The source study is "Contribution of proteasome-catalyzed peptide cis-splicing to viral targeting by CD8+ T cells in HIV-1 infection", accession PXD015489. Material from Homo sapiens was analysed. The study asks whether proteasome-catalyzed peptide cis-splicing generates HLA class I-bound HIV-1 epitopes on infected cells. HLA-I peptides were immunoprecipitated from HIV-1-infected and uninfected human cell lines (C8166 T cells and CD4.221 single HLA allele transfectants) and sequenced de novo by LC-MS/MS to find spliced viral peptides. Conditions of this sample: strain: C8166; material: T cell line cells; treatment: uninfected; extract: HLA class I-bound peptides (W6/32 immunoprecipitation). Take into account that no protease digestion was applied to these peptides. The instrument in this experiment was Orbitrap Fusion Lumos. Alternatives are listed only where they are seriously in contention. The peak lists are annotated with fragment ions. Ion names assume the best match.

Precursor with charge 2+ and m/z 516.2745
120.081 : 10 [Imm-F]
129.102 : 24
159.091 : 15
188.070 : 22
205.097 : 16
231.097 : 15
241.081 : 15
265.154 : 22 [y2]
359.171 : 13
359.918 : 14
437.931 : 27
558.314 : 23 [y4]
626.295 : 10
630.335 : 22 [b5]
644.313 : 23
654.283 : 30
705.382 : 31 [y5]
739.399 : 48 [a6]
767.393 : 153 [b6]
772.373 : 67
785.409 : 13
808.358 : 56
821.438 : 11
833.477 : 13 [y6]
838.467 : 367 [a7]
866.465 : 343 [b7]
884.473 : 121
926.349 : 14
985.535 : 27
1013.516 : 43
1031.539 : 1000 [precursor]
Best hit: [Gln->pyro-Glu]-QSKFRHVF, 99%
Mods: cyclisation to pyroglutamate on the N-terminus; Molecular formula: C49H70N14O11; Cleavages seen: 6 of 7; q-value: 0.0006; Precursor neutral mass: 1030.534 Da